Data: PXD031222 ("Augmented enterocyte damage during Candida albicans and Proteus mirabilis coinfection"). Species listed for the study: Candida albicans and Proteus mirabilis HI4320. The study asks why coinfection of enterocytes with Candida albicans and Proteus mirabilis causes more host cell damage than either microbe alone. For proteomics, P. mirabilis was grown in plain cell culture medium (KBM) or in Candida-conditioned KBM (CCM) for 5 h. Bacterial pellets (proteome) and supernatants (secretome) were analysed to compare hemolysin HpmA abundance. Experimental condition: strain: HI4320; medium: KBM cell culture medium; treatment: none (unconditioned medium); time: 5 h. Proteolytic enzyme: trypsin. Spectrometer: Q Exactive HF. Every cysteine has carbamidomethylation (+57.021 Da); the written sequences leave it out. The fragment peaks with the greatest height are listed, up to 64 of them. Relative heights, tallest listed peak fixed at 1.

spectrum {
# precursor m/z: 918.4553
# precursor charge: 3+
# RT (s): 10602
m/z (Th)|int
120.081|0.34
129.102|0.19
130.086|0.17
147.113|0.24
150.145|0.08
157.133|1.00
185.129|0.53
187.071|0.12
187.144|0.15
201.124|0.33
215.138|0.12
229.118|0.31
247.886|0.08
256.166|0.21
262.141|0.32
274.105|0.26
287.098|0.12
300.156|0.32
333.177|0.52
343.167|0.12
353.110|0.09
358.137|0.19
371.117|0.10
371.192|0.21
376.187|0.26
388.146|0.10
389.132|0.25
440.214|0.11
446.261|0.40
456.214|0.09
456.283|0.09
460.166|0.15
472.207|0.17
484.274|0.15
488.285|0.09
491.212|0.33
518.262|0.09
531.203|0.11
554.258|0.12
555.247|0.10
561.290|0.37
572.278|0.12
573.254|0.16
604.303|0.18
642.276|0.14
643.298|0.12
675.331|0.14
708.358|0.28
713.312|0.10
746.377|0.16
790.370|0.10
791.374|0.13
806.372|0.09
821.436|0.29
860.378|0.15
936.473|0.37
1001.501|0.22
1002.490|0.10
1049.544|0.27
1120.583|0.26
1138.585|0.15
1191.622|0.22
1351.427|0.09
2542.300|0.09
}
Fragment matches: 147.113 y(1); 262.141 y(2); 333.177 y(3); 446.261 y(4); 561.290 y(5); 708.358 y(6); 821.436 y(7); 936.473 y(8); 1049.544 y(9); 1120.583 y(10); 1191.622 y(11); 185.129 b(2); 256.166 b(3); 371.192 b(4); 573.254 b(6); 129.102 y(1)-H2O; 130.086 y(1)-NH3; 440.214 b(5)-H2O; 555.247 b(6)-H2O; 860.378 b(9)-H2O; 157.133 a(2); 187.071 internal-AD; 187.144 internal-TL-CO; 201.124 internal-SI; 215.138 internal-TL; 229.118 internal-ID; 274.105 internal-ADS; 287.098 internal-GGGD; 300.156 internal-IAD; 376.187 internal-DLF; 389.132 internal-ADSD; 491.212 internal-DLFD; 120.081 imm. F
Proposed sequence: AIADSDAFSIAGGGDTLAAIDLFDIADK
ID confidence: very high
Chemical formula: C121H189N29O44 | Calculated mass: 2752.3443 Da | Precursor error: -0.1 ppm | Share of listed intensity explained: 71% | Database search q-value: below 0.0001 | Source protein: Phosphoglycerate kinase (pgk, B4EUH8) | Residues: 328-355 | Protein's organism: Proteus mirabilis | Stretches of unproven order: A1-I2, S5-D6, A7-L17